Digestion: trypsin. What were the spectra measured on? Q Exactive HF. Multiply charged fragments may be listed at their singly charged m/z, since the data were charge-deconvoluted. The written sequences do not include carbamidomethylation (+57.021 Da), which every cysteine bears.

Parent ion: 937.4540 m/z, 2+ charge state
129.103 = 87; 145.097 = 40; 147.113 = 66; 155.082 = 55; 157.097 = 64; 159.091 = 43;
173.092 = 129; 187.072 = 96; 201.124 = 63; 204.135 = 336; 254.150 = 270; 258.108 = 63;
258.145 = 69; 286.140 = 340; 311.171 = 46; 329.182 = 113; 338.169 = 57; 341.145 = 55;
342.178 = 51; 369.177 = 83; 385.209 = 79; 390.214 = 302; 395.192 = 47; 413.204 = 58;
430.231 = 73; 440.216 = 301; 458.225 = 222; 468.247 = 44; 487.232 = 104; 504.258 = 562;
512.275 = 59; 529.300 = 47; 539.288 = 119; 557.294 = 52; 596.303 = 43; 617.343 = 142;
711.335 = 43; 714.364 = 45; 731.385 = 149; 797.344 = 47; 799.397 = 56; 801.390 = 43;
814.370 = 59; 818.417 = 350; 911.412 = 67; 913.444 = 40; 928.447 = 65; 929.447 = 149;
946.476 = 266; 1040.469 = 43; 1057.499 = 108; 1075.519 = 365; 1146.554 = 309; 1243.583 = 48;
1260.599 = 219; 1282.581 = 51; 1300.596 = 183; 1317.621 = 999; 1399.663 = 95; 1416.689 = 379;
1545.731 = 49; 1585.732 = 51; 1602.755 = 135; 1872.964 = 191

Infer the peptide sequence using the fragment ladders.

Precursor m/z = 937.4540, charge = 2+, neutral mass = 1872.893 Da.

The y series is read from the C-terminus and starts from water plus a proton (19.018):
y1 147.113: +128.095 = K
y2 204.135: +57.022 = G
y3 390.214: +186.079 = W
y4 504.258: +114.044 = N
y5 617.343: +113.085 = L/I
y6 731.385: +114.042 = N
y7 818.417: +87.032 = S
y8 946.476: +128.059 = Q
y9 1075.519: +129.043 = E
y10 1146.554: +71.035 = A
y11 1260.599: +114.045 = N
y12 1317.621: +57.022 = G
y13 1416.689: +99.068 = V
y14 1545.731: +129.042 = E
y15 1602.755: +57.024 = G
Final y -> MH+: 271.15 = a gap that may be D + R (this step gives no order)

b-ion ladder, read starting at the N-terminus, from a single proton (1.007):
b2 173.092: +172.085 = a gap that may be A + T (this step gives no order)
b ion 329.182: +156.090 = a gap that may be R, or G + V (this step gives no order)
b ion 458.225: +129.043 = E
b ion 557.294: +99.069 = V
b ion 799.397: +242.103 = a gap that may be N + Q (this step gives no order)
b ion 928.447: +129.050 = E

From b 173.092, y 1602.755 and the neutral mass: 99.06 = V

These singly charged ions give only part of the sequence: <172.085>VGEVGNAEQSNLNWGK. L stands for leucine or isoleucine, which have the same mass.

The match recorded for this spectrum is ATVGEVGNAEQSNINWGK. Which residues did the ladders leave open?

AT accounts for the 172.085 gap (calc. 172.085).
Calculated mass 1872.897 Da; observed 1872.893 Da.

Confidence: near certain, 99%
Annotated peaks:
129.103 y1-H2O
145.097 a2
147.113 y1
155.082 b2-H2O
157.097 internal VG
159.091 immonium W
173.092 b2
187.072 internal GE
201.124 internal TV
204.135 y2
254.150 b3-H2O
258.108 internal EQ
258.145 internal TVG
286.140 internal VGE
311.171 b4-H2O
329.182 b4
342.178 internal NIN
385.209 internal VGEV
390.214 y3
430.231 a5
440.216 b5-H2O
458.225 b5
487.232 y4-NH3
504.258 y4
529.300 a6
539.288 b6-H2O
557.294 b6
596.303 b7-H2O
617.343 y5
711.335 b8-NH3
714.364 y6-NH3
731.385 y6
799.397 b9
801.390 y7-NH3
818.417 y7
911.412 b10-NH3
928.447 b10
929.447 y8-NH3
946.476 y8
1057.499 y9-H2O
1075.519 y9
1146.554 y10
1243.583 y11-NH3
1260.599 y11
1300.596 y12-NH3
1317.621 y12
1399.663 y13-NH3
1416.689 y13
1545.731 y14
1585.732 y15-NH3
1602.755 y15